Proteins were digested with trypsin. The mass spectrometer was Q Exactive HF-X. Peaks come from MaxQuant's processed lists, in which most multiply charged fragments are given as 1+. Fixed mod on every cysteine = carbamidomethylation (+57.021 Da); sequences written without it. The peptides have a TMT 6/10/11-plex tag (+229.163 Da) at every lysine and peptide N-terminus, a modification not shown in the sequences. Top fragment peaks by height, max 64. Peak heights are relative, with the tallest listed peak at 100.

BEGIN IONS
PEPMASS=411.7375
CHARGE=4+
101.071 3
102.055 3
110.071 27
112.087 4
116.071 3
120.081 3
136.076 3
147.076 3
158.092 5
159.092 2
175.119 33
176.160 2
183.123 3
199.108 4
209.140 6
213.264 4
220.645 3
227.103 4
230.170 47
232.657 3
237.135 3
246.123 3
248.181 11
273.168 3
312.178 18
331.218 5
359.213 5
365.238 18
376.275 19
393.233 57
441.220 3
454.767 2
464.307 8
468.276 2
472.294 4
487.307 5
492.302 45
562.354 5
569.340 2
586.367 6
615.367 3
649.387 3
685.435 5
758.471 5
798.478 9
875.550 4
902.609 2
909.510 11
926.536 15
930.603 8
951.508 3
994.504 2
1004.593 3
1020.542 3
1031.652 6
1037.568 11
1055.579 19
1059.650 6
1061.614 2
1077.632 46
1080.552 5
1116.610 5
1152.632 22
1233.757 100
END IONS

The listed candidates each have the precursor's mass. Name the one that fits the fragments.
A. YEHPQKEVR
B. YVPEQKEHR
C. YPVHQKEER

Answer: B

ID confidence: 99%
Identified fragments:
y1+ +R	175.119
y2+ +H	312.178
y3+ +E	441.220
y4+ +K	798.478
y5+ +Q	926.536
y6+ +E	1055.579
y7+ +P	1152.632
b1+ +Y	393.233
b2+ +V	492.302
y1-NH3+	158.092
y5-NH3+	909.510
y5-H2O++	454.767
y6-H2O+	1037.568
a1+	365.238
a2+	464.307
internal-PE-CO	199.108
internal-PE	227.103
internal-KE	487.307
internal-EQK	615.367
imm(Q)	101.071
imm(E)	102.055
imm(H)	110.071
imm(R-NH3)	112.087
imm(Y)	136.076
tag ion	230.170